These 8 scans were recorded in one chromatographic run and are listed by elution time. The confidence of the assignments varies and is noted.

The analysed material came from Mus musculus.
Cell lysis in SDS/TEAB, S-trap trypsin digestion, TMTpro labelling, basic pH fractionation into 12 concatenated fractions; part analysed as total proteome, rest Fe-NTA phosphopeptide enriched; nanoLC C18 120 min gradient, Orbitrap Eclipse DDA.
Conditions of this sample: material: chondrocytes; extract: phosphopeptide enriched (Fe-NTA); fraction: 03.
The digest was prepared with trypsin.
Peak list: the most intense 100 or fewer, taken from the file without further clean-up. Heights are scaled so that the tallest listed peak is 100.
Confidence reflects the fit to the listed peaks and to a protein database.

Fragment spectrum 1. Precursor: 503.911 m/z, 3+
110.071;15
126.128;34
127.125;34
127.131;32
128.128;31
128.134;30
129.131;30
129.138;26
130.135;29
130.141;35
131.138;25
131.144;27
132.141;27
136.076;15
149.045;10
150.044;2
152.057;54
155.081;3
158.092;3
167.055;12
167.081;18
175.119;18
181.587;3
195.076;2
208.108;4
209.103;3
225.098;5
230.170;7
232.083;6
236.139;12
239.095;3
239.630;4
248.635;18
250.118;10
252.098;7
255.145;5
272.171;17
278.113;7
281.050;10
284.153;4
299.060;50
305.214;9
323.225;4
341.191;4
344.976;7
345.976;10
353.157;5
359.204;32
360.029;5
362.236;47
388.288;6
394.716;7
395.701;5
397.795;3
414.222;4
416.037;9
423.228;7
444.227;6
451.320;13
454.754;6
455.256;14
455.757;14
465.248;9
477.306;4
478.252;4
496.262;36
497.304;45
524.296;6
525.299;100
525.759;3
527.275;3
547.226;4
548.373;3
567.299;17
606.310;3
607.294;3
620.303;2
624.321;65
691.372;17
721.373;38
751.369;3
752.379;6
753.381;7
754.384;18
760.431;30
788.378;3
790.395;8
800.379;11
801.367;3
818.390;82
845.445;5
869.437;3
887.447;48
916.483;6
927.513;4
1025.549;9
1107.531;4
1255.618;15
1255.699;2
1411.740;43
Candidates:
- (+304.21)-GYPS(+79.97)PGAHSPR, firm
Chemical formula: C57[13C]7H98N17[15N]2O21P
Measured neutral mass: 1508.711 Da
Order not fixed by the main ion series: P3-S4
Fragment matches: 110.071 -> Imm-H | 126.128 -> reporter ion | 127.125 -> reporter ion | 127.131 -> reporter ion | 128.128 -> reporter ion | 128.134 -> reporter ion | 129.131 -> reporter ion | 129.138 -> reporter ion | 130.135 -> reporter ion | 130.141 -> reporter ion | 131.138 -> reporter ion | 131.144 -> reporter ion | 132.141 -> reporter ion | 136.076 -> Imm-Y | 155.081 -> internal PG | 158.092 -> y1-NH3 | 175.119 -> y1 | 209.103 -> internal AH | 225.098 -> internal HS | 239.630 -> y4-H2O++ | 248.635 -> y4++ | 255.145 -> y2-NH3 | 272.171 -> y2 | 284.153 -> y5++ | 305.214 -> tag ion | 341.191 -> y3-H2O | 353.157 -> internal GAHS | 359.204 -> y3 | 362.236 -> b1 | 395.701 -> y8-H3PO4++ | 444.227 -> y9-H3PO4++ | 478.252 -> y4-H2O | 496.262 -> y4 | 497.304 -> a2 | 525.299 -> b2 | 525.759 -> y10-H3PO4++ | 527.275 -> b8-H3PO4++ | 567.299 -> y5 | 606.310 -> y6-H2O | 607.294 -> y6-NH3 | 624.321 -> y6 | 691.372 -> b4-H3PO4 | 721.373 -> y7 | 790.395 -> y8-H3PO4 | 845.445 -> b6-H3PO4 | 887.447 -> y9-H3PO4 | 916.483 -> b7-H3PO4

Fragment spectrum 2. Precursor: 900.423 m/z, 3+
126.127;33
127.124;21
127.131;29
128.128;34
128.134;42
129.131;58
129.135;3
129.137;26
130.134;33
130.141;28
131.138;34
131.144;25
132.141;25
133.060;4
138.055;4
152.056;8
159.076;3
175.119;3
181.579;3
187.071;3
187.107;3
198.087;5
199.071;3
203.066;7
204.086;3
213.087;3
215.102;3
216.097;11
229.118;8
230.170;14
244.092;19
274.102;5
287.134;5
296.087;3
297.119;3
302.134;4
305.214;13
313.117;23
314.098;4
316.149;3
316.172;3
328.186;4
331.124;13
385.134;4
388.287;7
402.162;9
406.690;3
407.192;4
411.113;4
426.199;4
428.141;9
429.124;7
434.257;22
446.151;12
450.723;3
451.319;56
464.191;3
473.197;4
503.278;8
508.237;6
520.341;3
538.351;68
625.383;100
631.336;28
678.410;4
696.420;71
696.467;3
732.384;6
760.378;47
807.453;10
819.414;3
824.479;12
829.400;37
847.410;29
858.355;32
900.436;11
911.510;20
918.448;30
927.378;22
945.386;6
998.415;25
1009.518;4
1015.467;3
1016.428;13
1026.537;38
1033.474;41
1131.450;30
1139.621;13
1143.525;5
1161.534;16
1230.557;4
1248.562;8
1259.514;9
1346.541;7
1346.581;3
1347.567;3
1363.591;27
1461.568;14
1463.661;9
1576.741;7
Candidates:
- (+304.21)-ES(+79.97)QESADQSDVIDSQASSK(+304.21), firm
Chemical formula: C94[13C]14H178N25[15N]4O48P
Measured neutral mass: 2698.247 Da
Order not fixed by the main ion series: S2-E4
Fragment matches: 126.127 -> reporter ion | 127.124 -> reporter ion | 127.131 -> reporter ion | 128.128 -> reporter ion | 128.134 -> reporter ion | 129.131 -> reporter ion | 129.135 -> reporter ion | 129.137 -> reporter ion | 130.134 -> reporter ion | 130.141 -> reporter ion | 131.138 -> reporter ion | 131.144 -> reporter ion | 132.141 -> reporter ion | 159.076 -> internal SA | 187.071 -> internal AD | 187.107 -> internal DV-CO | 198.087 -> internal QS-H2O | 203.066 -> internal SD | 215.102 -> internal DV | 216.097 -> internal QS | 229.118 -> internal ID | 244.092 -> internal DQ | 274.102 -> internal SAD | 287.134 -> internal SQA | 302.134 -> internal SDV | 305.214 -> tag ion | 313.117 -> internal DQS-H2O | 316.149 -> internal IDS | 328.186 -> internal DVI | 331.124 -> internal DQS | 402.162 -> internal SADQ | 434.257 -> b1 | 446.151 -> internal DQSD | 451.319 -> y1 | 503.278 -> b2-H3PO4 | 520.341 -> y2-H2O | 538.351 -> y2 | 625.383 -> y3 | 631.336 -> b3-H3PO4 | 678.410 -> y4-H2O | 696.420 -> y4 | 760.378 -> b4-H3PO4 | 807.453 -> y5-NH3 | 824.479 -> y5 | 847.410 -> b5-H3PO4 | 858.355 -> b4 | 911.510 -> y6 | 918.448 -> b6-H3PO4 | 927.378 -> b5-H2O | 945.386 -> b5 | 998.415 -> b6-H2O | 1009.518 -> y7-NH3 | 1016.428 -> b6 | 1026.537 -> y7 | 1033.474 -> b7-H3PO4 | 1131.450 -> b7 | 1139.621 -> y8 | 1161.534 -> b8-H3PO4 | 1248.562 -> b9-H3PO4 | 1259.514 -> b8 | 1346.541 -> b9 | 1363.591 -> b10-H3PO4 | 1461.568 -> b10

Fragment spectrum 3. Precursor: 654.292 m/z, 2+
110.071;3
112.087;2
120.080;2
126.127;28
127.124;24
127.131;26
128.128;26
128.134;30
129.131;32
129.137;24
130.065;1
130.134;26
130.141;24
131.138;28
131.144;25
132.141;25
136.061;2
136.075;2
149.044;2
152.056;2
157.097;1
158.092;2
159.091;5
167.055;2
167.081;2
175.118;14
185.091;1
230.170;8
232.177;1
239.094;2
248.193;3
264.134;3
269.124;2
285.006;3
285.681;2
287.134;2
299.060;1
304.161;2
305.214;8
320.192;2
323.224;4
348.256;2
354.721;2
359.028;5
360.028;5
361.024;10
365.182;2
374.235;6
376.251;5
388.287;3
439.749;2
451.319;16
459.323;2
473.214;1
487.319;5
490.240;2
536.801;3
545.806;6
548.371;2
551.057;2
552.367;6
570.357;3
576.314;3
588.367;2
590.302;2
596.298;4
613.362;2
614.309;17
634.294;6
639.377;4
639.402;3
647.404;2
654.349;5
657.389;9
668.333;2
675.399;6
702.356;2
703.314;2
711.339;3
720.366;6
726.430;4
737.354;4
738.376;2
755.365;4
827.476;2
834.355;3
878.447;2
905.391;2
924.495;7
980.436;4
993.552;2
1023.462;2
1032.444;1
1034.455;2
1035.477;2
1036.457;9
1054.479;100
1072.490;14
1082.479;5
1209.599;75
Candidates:
- (+304.21)-AMS(+79.97)GSWER, good
Chemical formula: C46[13C]7H84N13[15N]2O19PS
Measured neutral mass: 1306.569 Da
Order not fixed by the main ion series: M2-S3, G4-S5
Fragment matches: 112.087 -> Imm-R-NH3 | 126.127 -> reporter ion | 127.124 -> reporter ion | 127.131 -> reporter ion | 128.128 -> reporter ion | 128.134 -> reporter ion | 129.131 -> reporter ion | 129.137 -> reporter ion | 130.134 -> reporter ion | 130.141 -> reporter ion | 131.138 -> reporter ion | 131.144 -> reporter ion | 132.141 -> reporter ion | 158.092 -> y1-NH3 | 159.091 -> Imm-W | 175.118 -> y1 | 287.134 -> y2-NH3 | 304.161 -> y2 | 305.214 -> tag ion | 348.256 -> a1 | 376.251 -> b1 | 473.214 -> y3-NH3 | 490.240 -> y3 | 576.314 -> b3-H3PO4 | 634.294 -> y5 | 703.314 -> y6-H3PO4 | 720.366 -> b5-H3PO4 | 834.355 -> y7-H3PO4 | 1035.477 -> b7-H3PO4

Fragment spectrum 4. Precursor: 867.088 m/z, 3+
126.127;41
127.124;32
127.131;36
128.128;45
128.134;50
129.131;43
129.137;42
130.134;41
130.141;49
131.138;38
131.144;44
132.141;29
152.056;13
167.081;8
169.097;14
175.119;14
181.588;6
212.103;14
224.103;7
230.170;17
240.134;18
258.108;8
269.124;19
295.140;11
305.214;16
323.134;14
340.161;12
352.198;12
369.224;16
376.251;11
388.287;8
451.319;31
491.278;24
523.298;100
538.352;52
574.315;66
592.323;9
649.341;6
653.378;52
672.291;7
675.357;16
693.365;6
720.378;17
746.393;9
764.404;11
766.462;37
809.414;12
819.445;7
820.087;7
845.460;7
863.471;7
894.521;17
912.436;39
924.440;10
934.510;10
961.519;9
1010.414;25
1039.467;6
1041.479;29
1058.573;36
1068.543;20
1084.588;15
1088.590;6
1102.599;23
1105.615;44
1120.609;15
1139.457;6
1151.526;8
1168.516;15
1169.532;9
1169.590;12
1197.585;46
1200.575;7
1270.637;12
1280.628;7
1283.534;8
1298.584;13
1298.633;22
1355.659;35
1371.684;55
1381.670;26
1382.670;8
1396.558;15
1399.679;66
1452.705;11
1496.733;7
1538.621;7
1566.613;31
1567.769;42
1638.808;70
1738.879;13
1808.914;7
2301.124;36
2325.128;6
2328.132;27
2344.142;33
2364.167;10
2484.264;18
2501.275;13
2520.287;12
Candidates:
- (+304.21)-RYWEEETTPAAVATS(+79.97)PGPPR, good
Chemical formula: C106[13C]7H173N28[15N]2O38P
Measured neutral mass: 2598.242 Da
Order not fixed by the main ion series: R1-E5, V12-A13, T14-S15, P16-G17
Fragment matches: 126.127 -> reporter ion | 127.124 -> reporter ion | 127.131 -> reporter ion | 128.128 -> reporter ion | 128.134 -> reporter ion | 129.131 -> reporter ion | 129.137 -> reporter ion | 130.134 -> reporter ion | 130.141 -> reporter ion | 131.138 -> reporter ion | 131.144 -> reporter ion | 132.141 -> reporter ion | 175.119 -> y1 | 240.134 -> internal PAA | 305.214 -> tag ion | 352.198 -> y3-NH3 | 369.224 -> y3 | 523.298 -> y5 | 592.323 -> y6-H3PO4 | 672.291 -> y6-H2O | 693.365 -> y7-H3PO4 | 764.404 -> y8-H3PO4 | 863.471 -> y9-H3PO4 | 934.510 -> y10-H3PO4 | 1068.543 -> b5 | 1102.599 -> y12-H3PO4 | 1169.590 -> a6 | 1197.585 -> b6 | 1200.575 -> y12 | 1270.637 -> a7 | 1280.628 -> b7-H2O | 1298.633 -> b7 | 1371.684 -> a8 | 1381.670 -> b8-H2O | 1382.670 -> b8-H2O isotope | 1399.679 -> b8 | 1496.733 -> b9 | 1567.769 -> b10 | 1638.808 -> b11 | 1808.914 -> b13

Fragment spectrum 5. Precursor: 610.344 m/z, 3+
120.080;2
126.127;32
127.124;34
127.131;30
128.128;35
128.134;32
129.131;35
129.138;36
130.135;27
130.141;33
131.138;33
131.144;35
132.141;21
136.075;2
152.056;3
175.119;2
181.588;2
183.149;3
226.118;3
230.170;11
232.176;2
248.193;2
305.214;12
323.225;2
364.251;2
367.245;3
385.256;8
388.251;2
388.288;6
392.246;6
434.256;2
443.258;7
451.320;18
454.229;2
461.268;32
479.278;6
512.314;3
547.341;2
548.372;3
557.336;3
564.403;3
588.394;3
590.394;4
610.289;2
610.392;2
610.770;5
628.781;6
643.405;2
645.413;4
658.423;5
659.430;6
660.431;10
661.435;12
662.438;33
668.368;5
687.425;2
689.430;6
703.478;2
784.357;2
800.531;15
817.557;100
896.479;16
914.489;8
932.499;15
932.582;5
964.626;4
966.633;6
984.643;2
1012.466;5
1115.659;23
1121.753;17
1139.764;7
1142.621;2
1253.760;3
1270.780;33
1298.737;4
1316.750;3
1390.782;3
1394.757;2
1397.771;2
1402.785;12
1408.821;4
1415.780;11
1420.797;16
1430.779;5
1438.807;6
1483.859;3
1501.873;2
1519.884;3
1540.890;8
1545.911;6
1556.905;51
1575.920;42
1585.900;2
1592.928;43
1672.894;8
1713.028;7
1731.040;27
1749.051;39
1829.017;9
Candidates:
- (+304.21)-SS(+79.97)PQLDPLRK(+304.21), firm
Chemical formula: C65[13C]14H136N17[15N]4O25P
Measured neutral mass: 1828.010 Da
Order not fixed by the main ion series: P3-Q4, P7-R9
Fragment matches: 126.127 -> reporter ion | 127.124 -> reporter ion | 127.131 -> reporter ion | 128.128 -> reporter ion | 128.134 -> reporter ion | 129.131 -> reporter ion | 129.138 -> reporter ion | 130.135 -> reporter ion | 130.141 -> reporter ion | 131.138 -> reporter ion | 131.144 -> reporter ion | 132.141 -> reporter ion | 305.214 -> tag ion | 364.251 -> a1 | 367.245 -> internal PLR | 392.246 -> b1 | 451.320 -> y1 | 454.229 -> internal PQLD | 461.268 -> b2-H3PO4 | 590.394 -> y2-NH3 | 703.478 -> y3-NH3 | 784.357 -> b4 | 800.531 -> y4-NH3 | 817.557 -> y4 | 914.489 -> b6-H3PO4 | 932.582 -> y5 | 1012.466 -> b6 | 1253.760 -> y8-NH3 | 1270.780 -> y8 | 1829.017 -> parent

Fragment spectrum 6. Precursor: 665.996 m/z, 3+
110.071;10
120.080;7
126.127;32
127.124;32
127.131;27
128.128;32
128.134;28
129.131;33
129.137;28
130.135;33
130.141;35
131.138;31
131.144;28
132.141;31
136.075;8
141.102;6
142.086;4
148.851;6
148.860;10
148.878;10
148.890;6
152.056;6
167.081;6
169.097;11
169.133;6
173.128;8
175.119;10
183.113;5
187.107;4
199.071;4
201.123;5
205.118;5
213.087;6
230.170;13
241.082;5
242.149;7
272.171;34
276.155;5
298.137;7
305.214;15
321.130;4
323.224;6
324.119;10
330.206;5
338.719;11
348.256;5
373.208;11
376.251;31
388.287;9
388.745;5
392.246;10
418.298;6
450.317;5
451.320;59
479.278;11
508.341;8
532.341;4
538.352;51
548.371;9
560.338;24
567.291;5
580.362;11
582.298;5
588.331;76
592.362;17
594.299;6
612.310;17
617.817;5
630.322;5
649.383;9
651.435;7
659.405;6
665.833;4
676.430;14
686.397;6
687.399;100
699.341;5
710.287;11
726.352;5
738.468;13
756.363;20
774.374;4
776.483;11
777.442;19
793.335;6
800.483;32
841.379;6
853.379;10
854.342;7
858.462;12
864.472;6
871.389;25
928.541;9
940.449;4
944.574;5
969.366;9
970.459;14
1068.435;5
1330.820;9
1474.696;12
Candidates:
- (+304.21)-APDVLQVDGSPSSS(+79.97)PR, tentative
- (+304.21)-APDVLQVDGSPSS(+79.97)SPR, speculative
- (+304.21)-APDVLQVDGSPS(+79.97)SSPR, speculative
- (+304.21)-APDVLQVDGS(+79.97)PSSSPR, speculative
Positional isomers that this scan does not fully resolve.
Measured neutral mass: 1994.966 Da
Fragment matches under the best match: 126.127 -> reporter ion | 127.124 -> reporter ion | 127.131 -> reporter ion | 128.128 -> reporter ion | 128.134 -> reporter ion | 129.131 -> reporter ion | 129.137 -> reporter ion | 130.135 -> reporter ion | 130.141 -> reporter ion | 131.138 -> reporter ion | 131.144 -> reporter ion | 132.141 -> reporter ion | 175.119 -> y1 | 272.171 -> y2 | 305.214 -> tag ion | 348.256 -> a1 | 376.251 -> b1 | 560.338 -> a3 | 588.331 -> b3 | 612.310 -> y6-H3PO4 | 659.405 -> a4 | 687.399 -> b4 | 699.341 -> y7-H3PO4 | 710.287 -> y6 | 756.363 -> y8-H3PO4 | 800.483 -> b5 | 854.342 -> y8 | 871.389 -> y9-H3PO4 | 928.541 -> b6 | 969.366 -> y9 | 970.459 -> y10-H3PO4 | 1068.435 -> y10

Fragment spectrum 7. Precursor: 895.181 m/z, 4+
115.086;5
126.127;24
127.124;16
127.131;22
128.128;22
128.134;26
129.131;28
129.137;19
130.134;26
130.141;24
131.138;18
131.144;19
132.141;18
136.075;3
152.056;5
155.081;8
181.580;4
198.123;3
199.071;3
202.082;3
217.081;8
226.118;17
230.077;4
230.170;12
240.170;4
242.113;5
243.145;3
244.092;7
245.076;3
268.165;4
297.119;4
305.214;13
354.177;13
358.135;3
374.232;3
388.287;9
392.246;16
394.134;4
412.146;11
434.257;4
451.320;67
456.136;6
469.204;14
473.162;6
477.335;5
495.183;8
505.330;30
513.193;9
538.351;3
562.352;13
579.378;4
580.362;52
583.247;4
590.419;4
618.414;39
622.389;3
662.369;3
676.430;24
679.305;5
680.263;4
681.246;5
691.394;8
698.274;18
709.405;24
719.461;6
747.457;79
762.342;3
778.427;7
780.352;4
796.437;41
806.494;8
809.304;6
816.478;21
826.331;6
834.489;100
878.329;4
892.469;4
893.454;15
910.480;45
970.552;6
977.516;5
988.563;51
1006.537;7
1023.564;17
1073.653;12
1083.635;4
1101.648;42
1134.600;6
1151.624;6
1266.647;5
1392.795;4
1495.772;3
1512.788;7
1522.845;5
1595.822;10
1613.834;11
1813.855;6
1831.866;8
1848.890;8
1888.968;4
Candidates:
- (+304.21)-SLLESPGLTS(+79.97)GSDTPQQDNDQLNSEEK(+304.21), speculative
- (+304.21)-SLLESPGLTSGSDT(+79.97)PQQDNDQLNSEEK(+304.21), speculative
- (+304.21)-SLLESPGLTSGS(+79.97)DTPQQDNDQLNSEEK(+304.21), speculative
- (+304.21)-SLLESPGLT(+79.97)SGSDTPQQDNDQLNSEEK(+304.21), speculative
Positional isomers that this scan does not fully resolve.
Measured neutral mass: 3576.695 Da
Fragment matches under the best match: 126.127 -> reporter ion | 127.124 -> reporter ion | 127.131 -> reporter ion | 128.128 -> reporter ion | 128.134 -> reporter ion | 129.131 -> reporter ion | 129.137 -> reporter ion | 130.134 -> reporter ion | 130.141 -> reporter ion | 131.138 -> reporter ion | 131.144 -> reporter ion | 132.141 -> reporter ion | 155.081 -> internal PG | 198.123 -> internal PQ-CO | 199.071 -> internal ES-H2O | 202.082 -> internal NS | 217.081 -> internal ES | 226.118 -> internal PQ | 230.077 -> internal DN | 242.113 -> internal SPG | 244.092 -> internal QD | 268.165 -> internal PGL | 305.214 -> tag ion | 354.177 -> internal PQQ | 358.135 -> internal QDN | 392.246 -> b1 | 451.320 -> y1 | 469.204 -> internal PQQD | 473.162 -> internal QDND | 477.335 -> a2 | 505.330 -> b2 | 562.352 -> y2-H2O | 580.362 -> y2 | 583.247 -> internal PQQDN | 590.419 -> a3 | 618.414 -> b3 | 691.394 -> y3-H2O | 698.274 -> internal PQQDND | 709.405 -> y3 | 719.461 -> a4 | 747.457 -> b4 | 778.427 -> y4-H2O | 796.437 -> y4 | 806.494 -> a5 | 816.478 -> b5-H2O | 834.489 -> b5 | 892.469 -> y5-H2O | 893.454 -> y5-NH3 | 910.480 -> y5 | 970.552 -> b7-H2O | 988.563 -> b7 | 1006.537 -> y6-NH3 | 1023.564 -> y6 | 1073.653 -> a8 | 1083.635 -> b8-H2O | 1101.648 -> b8 | 1134.600 -> y7-NH3 | 1151.624 -> y7 | 1266.647 -> y8 | 1831.866 -> y13-NH3 | 1848.890 -> y13

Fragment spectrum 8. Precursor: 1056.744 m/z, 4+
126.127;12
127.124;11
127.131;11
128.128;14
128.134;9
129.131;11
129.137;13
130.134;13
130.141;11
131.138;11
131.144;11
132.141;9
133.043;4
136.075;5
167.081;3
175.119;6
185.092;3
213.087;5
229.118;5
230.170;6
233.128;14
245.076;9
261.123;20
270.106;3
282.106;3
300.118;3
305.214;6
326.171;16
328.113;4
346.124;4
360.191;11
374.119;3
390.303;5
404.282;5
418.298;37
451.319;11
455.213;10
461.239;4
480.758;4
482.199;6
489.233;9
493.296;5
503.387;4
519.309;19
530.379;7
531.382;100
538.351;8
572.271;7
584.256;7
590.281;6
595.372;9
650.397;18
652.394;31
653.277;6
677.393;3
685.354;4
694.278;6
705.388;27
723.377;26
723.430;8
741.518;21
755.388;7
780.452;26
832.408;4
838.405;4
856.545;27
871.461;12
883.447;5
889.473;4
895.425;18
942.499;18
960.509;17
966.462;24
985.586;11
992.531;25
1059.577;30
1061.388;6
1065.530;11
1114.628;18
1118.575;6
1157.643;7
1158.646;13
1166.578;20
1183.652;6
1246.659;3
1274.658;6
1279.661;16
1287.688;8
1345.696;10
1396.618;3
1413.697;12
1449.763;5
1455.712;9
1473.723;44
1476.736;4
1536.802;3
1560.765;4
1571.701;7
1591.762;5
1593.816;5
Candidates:
- (+304.21)-LIPLDEEC(+57.02)AMDETPYVETLEPGGSGGS(+79.97)PDGAGGSK(+304.21), firm
Chemical formula: C164[13C]14H282N39[15N]4O68PS2
Measured neutral mass: 4222.947 Da
Order not fixed by the main ion series: P3-L4, E12-E20, P21-S27, P28-D29
Fragment matches: 126.127 -> reporter ion | 127.124 -> reporter ion | 127.131 -> reporter ion | 128.128 -> reporter ion | 128.134 -> reporter ion | 129.131 -> reporter ion | 129.137 -> reporter ion | 130.134 -> reporter ion | 130.141 -> reporter ion | 131.138 -> reporter ion | 131.144 -> reporter ion | 132.141 -> reporter ion | 133.043 -> Imm-C(cam) | 136.075 -> Imm-Y | 185.092 -> internal PD-CO | 213.087 -> internal PD | 229.118 -> internal LD | 233.128 -> internal PY-CO | 245.076 -> internal DE | 261.123 -> internal PY | 270.106 -> internal PDG | 305.214 -> tag ion | 326.171 -> internal PLD | 328.113 -> internal DET-H2O | 346.124 -> internal DET | 360.191 -> internal PYV | 374.119 -> internal DEE | 390.303 -> a1 | 418.298 -> b1 | 451.319 -> y1 | 455.213 -> internal PLDE | 461.239 -> internal TPYV | 489.233 -> internal PYVE | 503.387 -> a2 | 531.382 -> b2 | 538.351 -> y2 | 584.256 -> internal PLDEE | 590.281 -> internal PYVET | 595.372 -> y3 | 652.394 -> y4 | 723.430 -> y5 | 741.518 -> b4 | 780.452 -> y6 | 856.545 -> b5 | 985.586 -> b6 | 992.531 -> y8 | 1114.628 -> b7 | 1118.575 -> y10-H3PO4 | 1246.659 -> a8 | 1274.658 -> b8 | 1345.696 -> b9 | 1473.723 -> y15-H3PO4 | 1476.736 -> b10 | 1571.701 -> y15 | 1591.762 -> b11